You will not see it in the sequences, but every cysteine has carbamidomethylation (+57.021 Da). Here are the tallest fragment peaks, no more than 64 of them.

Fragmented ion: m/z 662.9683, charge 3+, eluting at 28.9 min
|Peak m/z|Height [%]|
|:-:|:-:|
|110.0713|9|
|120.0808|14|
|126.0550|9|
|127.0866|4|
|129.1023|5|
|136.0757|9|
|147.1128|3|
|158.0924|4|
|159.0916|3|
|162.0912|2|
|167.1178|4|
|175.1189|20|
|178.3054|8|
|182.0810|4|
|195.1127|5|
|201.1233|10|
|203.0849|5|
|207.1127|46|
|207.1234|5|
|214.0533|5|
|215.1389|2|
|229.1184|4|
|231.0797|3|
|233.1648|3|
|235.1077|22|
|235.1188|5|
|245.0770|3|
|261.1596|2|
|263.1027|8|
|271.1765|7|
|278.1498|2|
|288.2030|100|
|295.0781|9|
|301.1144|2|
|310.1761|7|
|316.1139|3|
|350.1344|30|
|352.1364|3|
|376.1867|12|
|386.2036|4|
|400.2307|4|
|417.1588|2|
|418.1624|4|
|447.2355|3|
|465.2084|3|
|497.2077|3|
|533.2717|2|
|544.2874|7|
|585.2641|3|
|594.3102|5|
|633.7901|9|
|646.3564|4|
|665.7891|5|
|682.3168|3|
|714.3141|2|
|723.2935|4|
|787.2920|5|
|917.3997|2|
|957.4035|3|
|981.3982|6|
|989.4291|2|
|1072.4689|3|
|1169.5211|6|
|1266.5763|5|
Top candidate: SFDIPPPPM(+15.99)DESNPHYK 0.99
Theoretical neutral mass: 1985.8829 Da
Mass error: +0.1 ppm
Matched intensity: 40%
Backbone bonds with an ion: 9 of 16
Protein match: Phosphoglycerate mutase (O3P69_017993, A0AAW0TIS7)
Residues: 178-194
Organism: Scylla paramamosain
Measured neutral mass: 1985.883 Da
Residues the ladder does not order: S1-F2, I4-P5, P7-M9, D10-N13
Fragment matches: 207.1127 is a2+, 350.1344 is b3+, 235.1077 is b2+, 120.0808 is immonium F, 376.1867 is internal FDI, 110.0713 is immonium H, 136.0757 is immonium Y, 633.7901 is y11-CH4SO++, 544.2874 is y4+, 310.1761 is y2+, 1169.5211 is y10-CH4SO+, 129.1023 is y1-H2O+, 1266.5763 is y11-CH4SO+, 665.7891 is y11++, 682.3168 is y12-CH4SO++, 1072.4689 is y9-CH4SO+, 147.1128 is y1+, 447.2355 is y3+, 989.4291 is y8+, 714.3141 is y12++

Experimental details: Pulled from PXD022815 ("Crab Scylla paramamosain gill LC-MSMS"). Organism(s): Scylla paramamosain. Enzyme: trypsin. Fragmentation was carried out by HCD, with Orbitrap Fusion Lumos as the instrument.